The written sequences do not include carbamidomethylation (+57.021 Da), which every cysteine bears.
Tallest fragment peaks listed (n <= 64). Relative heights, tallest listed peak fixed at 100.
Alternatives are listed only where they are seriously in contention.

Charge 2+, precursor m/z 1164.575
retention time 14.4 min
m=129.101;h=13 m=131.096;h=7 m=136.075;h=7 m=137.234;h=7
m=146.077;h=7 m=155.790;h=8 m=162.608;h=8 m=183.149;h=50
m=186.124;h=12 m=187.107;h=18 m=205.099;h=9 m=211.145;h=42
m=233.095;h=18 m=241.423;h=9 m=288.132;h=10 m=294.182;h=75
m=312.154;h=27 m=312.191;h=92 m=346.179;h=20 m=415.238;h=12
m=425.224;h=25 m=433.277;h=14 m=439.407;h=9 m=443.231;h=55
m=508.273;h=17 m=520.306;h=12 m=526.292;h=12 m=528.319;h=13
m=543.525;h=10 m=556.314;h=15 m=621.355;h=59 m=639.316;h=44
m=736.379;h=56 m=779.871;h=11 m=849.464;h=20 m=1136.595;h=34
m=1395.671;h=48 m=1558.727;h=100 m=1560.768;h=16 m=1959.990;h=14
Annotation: 129.101 is y1-H2O, 136.075 is imm(Y), 183.149 is int(PI-CO), 186.124 is int(GK), 187.107 is a2, 205.099 is int(TM-CO), 211.145 is int(PI), 233.095 is int(TM), 288.132 is int(TW), 294.182 is int(PIT-H2O), 312.154 is b3, 312.191 is int(PIT), 346.179 is int(ITM), 433.277 is y4, 443.231 is int(PITM), 508.273 is b5-H2O, 520.306 is y5, 526.292 is b5, 556.314 is int(PITMI), 621.355 is y6, 639.316 is b6-H2O, 736.379 is y7, 779.871 is y14 2+, 849.464 is y8, 1136.595 is y10, 1395.671 is y13, 1558.727 is y14
Leading candidate: DVPITMIYGSDTWIDTSTGKK
Probability correct: 99%
Calculated monoisotopic mass: 2327.1355 Da
Matched intensity: 86%
Bond coverage: 10 of 20
Neutral mass: 2327.135 Da

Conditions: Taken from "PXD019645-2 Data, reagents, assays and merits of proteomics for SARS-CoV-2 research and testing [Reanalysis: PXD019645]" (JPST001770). The study provides deep-scale proteomes of cell lines used in SARS-CoV-2 research (Calu-3, Caco-2, ACE2-transfected A549 and Vero E6) and follows proteome changes in Vero E6 cells on viral infection. It also builds spectral libraries for DIA and PRM assays of SARS-CoV-2 proteins. Cleaved with trypsin. Data acquired on Orbitrap Fusion Lumos.